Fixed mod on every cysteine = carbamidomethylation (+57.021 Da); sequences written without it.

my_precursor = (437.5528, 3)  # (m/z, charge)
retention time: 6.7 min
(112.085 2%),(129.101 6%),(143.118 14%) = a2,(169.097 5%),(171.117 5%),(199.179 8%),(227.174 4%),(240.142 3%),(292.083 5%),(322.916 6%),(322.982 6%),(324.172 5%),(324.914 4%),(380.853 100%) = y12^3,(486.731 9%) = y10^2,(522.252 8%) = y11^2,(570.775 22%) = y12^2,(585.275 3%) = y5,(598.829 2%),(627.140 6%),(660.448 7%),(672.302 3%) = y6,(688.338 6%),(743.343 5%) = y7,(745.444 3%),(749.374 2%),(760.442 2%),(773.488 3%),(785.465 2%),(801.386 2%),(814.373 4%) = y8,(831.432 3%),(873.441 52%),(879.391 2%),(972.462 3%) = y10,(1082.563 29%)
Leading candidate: GLPAASAASGHESR
Chance of being right: 99%
Chemical formula: C53H87N19O20; Calculated monoisotopic mass: 1309.6375 Da; Explained intensity: 50%; Bonds covered: 7 of 13; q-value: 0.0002; Precursor neutral mass: 1309.637 Da; Residues the ladder does not order: G1-L2, A5-S6, G10-R14

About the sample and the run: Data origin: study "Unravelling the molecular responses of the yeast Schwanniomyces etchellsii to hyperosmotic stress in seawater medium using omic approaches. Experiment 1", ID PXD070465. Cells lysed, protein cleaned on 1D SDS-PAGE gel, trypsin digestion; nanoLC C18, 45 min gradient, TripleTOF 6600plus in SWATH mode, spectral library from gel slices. Recorded for this sample: organism: Schwanniomyces etchellsii; strain: CECT 11406; material: yeast cells. Proteolysis: trypsin. The instrument in this experiment was TripleTOF 6600+.